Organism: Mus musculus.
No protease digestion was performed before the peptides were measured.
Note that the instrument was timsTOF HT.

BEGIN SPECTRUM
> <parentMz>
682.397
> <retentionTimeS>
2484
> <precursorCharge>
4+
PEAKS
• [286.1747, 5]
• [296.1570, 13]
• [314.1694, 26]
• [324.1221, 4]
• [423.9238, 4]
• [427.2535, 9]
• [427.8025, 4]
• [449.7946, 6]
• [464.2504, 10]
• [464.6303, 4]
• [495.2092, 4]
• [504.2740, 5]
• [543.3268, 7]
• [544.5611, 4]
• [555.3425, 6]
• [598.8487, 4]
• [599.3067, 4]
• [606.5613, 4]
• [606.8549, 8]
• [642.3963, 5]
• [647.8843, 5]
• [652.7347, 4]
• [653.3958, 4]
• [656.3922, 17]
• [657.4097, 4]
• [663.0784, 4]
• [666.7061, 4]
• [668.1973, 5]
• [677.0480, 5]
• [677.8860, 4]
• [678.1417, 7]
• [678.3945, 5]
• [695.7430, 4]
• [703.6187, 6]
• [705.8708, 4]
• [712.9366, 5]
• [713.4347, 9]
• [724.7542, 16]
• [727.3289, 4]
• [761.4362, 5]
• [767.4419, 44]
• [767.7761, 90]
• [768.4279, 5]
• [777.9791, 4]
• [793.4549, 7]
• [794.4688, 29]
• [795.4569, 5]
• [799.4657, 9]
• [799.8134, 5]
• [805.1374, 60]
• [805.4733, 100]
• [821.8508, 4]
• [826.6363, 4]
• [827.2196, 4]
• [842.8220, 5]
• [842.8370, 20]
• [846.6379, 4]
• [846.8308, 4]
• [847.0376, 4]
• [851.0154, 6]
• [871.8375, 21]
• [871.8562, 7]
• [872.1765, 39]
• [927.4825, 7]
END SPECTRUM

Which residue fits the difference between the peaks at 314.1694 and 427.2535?
The peaks are 113.0841 apart, matching leucine or isoleucine (L/I) with residue mass 113.0841.

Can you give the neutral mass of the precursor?
2725.559 Da, i.e. (m/z − 1.00728) × 4.

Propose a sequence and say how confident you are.
[Acetyl]-ASLLQSERVLYLVQGEKKVRAPLS (firm)

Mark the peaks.
a3 (286.1747), b3-H2O (296.1570), b3 (314.1694), b4 (427.2535), y8(2+) (449.7946), b8(2+) (464.2504), y5 (543.3268), y11(2+) (606.8549), y6 (642.3963), y12-NH3(2+) (647.8843), y17(3+) (652.7347), y12(2+) (656.3922), precursor-H2O(4+) (677.8860), precursor-NH3(4+) (678.1417), precursor-NH3(4+) 13C (678.3945), y18(3+) (695.7430), y13(2+) (712.9366), y13(2+) 13C (713.4347), y19(3+) (724.7542), y20(3+) (767.4419), y20(3+) 13C (767.7761), y14(2+) (794.4688), y21(3+) (805.1374), y21(3+) 13C (805.4733), y22(3+) (842.8370), y15(2+) (851.0154), y23(3+) (871.8375), y23(3+) 13C (872.1765), b8 (927.4825)

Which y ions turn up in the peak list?
y5, y6, y8, y11, y12, y13, y14, y15, y17, y18, y19, y20, y21, y22 and y23.

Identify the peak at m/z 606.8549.
The peak at m/z 606.8549 comes from y11(2+), that is, the last 11 residues (QGEKKVRAPLS), charge 2+.

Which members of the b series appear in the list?
b3, b4 and b8.